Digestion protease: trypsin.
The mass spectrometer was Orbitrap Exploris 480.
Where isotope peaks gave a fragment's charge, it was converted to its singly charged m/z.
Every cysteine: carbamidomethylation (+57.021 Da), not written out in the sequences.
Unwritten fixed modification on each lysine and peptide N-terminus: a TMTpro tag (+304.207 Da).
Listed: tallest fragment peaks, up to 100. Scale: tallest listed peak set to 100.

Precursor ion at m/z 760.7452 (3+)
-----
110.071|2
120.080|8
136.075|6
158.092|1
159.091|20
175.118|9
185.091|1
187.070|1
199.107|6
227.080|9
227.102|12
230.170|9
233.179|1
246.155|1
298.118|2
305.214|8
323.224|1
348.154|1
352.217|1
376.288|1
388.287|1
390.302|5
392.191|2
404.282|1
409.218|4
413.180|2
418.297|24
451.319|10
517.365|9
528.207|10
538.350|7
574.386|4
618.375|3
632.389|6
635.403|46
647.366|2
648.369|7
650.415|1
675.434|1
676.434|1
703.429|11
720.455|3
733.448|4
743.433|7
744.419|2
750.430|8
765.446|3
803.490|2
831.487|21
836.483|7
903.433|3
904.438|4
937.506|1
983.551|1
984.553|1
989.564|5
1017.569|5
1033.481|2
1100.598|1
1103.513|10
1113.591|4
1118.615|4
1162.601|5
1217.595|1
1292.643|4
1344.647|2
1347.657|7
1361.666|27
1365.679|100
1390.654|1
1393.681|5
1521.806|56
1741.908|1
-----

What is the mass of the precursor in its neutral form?
Taking the proton mass 1.00728 off the m/z and then multiplying by 3 gives 2279.214 Da.

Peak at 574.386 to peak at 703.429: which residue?
Observed difference: 129.043. Matching residue: glutamine (Q) with deamidation. Residue mass: 129.043.

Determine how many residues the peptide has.
Residue count: 14.

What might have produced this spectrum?
IVGQ[Deamidated]QWTPEWDPSK 99%

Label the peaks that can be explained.
451.319	y1
538.350	y2
635.403	y3
750.430	y4
1162.601	y7
418.297	b1
517.365	b2
574.386	b3
703.429	b4
831.487	b5
1017.569	b6
1118.615	b7
618.375	y3-NH3
1100.598	b7-H2O
390.302	a1
675.434	a4
803.490	a5
413.180	internal PEW
528.207	internal PEWD
159.091	Imm-W
305.214	tag ion

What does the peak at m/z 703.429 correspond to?
m/z 703.429 represents b4, namely the first 4 residues (IVGQ), charge 1+.

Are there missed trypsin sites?
Zero missed sites.

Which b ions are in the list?
b1, b2, b3, b4, b5, b6 and b7.